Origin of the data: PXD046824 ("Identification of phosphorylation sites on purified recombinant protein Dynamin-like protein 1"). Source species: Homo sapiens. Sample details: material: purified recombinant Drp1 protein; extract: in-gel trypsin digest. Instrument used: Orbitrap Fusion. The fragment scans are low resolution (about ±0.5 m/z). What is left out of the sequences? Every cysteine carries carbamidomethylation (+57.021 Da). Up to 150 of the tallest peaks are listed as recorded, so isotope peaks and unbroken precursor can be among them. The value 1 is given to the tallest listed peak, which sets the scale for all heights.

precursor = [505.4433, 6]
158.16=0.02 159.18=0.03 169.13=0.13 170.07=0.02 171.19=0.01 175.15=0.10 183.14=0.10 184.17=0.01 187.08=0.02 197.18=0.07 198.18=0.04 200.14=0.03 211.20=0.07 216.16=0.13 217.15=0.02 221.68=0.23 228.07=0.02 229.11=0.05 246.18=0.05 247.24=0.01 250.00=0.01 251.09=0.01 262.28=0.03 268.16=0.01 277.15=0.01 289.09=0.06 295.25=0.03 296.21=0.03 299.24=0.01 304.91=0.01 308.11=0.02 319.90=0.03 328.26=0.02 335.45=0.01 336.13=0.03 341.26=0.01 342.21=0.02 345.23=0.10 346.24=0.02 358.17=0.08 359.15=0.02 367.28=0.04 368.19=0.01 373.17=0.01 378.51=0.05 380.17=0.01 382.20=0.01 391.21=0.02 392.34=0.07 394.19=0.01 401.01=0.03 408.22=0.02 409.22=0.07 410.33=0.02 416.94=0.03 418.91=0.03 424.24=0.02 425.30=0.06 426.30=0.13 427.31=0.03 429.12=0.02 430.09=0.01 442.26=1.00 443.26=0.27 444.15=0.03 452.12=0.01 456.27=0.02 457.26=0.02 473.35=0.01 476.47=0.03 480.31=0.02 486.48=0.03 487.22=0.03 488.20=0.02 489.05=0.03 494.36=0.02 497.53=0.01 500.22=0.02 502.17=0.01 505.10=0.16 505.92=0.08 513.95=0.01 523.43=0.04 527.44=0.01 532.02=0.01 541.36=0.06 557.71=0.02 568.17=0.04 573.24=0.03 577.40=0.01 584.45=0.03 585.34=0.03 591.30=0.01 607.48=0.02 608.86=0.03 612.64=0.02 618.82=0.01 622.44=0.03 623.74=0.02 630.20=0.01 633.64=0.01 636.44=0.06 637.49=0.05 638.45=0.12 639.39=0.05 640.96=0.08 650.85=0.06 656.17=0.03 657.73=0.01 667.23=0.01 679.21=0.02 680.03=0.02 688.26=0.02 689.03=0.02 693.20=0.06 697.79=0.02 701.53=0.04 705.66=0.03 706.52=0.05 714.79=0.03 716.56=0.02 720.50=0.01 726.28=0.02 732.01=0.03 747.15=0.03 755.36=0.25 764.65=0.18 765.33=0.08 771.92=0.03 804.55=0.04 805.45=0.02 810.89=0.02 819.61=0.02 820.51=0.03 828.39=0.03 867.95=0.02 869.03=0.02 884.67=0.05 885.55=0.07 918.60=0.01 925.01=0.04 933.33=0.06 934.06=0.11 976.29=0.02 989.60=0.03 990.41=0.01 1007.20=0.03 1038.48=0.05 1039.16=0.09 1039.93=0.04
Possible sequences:
  SKPIPIM[+15.9949]PAS[+79.9663]PQKGHAVNLLDVPVPVAR	0.99
PTMs: oxidation on M7 and phosphorylation on S10
Chemical formula: C133H224N37O39PS
Theoretical neutral mass: 3026.6140 Da
Bond coverage: 10 of 27
Protein match: Dynamin-1-like protein (DNM1L, O00429)
Position in protein: 607-634
Precursor neutral mass: 3026.616 Da
Labelled peaks:
y1	175.15
b2	216.16
y4(2+)	221.68
y2	246.18
y3	345.23
b4-NH3	409.22
b4-NH3 isotope	410.33
y4-NH3	425.30
b4	426.30
b4 isotope	427.31
y4	442.26
y4 isotope	443.26
y5	541.36
b6	636.44
y6	638.45
y6 isotope	639.39
b21(3+) or b14(2+)	764.65
y19(2+)	1039.16